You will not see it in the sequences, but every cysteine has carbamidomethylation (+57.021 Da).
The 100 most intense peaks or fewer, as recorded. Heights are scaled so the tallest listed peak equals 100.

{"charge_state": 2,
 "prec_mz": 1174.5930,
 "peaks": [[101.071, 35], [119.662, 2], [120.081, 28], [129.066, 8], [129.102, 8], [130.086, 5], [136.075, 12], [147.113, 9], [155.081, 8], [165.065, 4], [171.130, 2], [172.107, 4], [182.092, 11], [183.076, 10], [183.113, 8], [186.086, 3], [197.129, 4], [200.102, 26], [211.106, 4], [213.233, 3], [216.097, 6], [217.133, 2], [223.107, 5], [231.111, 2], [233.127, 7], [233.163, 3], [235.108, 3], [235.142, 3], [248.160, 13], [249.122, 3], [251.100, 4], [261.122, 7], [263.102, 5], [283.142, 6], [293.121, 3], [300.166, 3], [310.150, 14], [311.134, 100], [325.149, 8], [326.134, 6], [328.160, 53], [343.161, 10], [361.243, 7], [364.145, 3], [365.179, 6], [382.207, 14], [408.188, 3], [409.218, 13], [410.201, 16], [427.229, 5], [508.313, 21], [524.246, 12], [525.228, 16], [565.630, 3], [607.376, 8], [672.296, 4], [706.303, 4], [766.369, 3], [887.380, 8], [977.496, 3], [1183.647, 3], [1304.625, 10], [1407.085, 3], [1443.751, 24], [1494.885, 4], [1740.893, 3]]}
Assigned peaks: 101.071 a1, 120.081 Imm-F, 129.102 y1-H2O, 130.086 y1-NH3, 136.075 Imm-Y, 147.113 y1, 172.107 a2, 182.092 b2-H2O, 183.076 b2-NH3, 200.102 b2, 216.097 int TN, 231.111 int FT-H2O, 233.127 int PY-CO, 235.108 int DF-CO, 248.160 y2, 249.122 int FT, 261.122 int PY, 263.102 int DF, 300.166 a3, 310.150 b3-H2O, 311.134 b3-NH3, 328.160 b3, 343.161 int QVD, 361.243 y3, 408.188 int PYF, 409.218 b4-H2O, 410.201 b4-NH3, 427.229 b4, 508.313 y4, 524.246 b5-H2O, 525.228 b5-NH3, 607.376 y5, 672.296 b6-NH3, 887.380 b8-H2O
Shortlist: {"QAQVDFTDPYFTNTLVFLTK": 0.90}
Elemental formula: C110H162N24O33
Calculated mass: 2347.1736 Da
Error: -0.9 ppm
Matched intensity: 74%
Bonds covered: 8 of 19
Observed mass: 2347.171 Da
Order not fixed by the main ion series: Q1-A2, D5-L15

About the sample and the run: The peptides come from proteins digested with trypsin. MS/MS acquired on Q Exactive. Charge deconvolution was applied to those fragments whose charge was readable.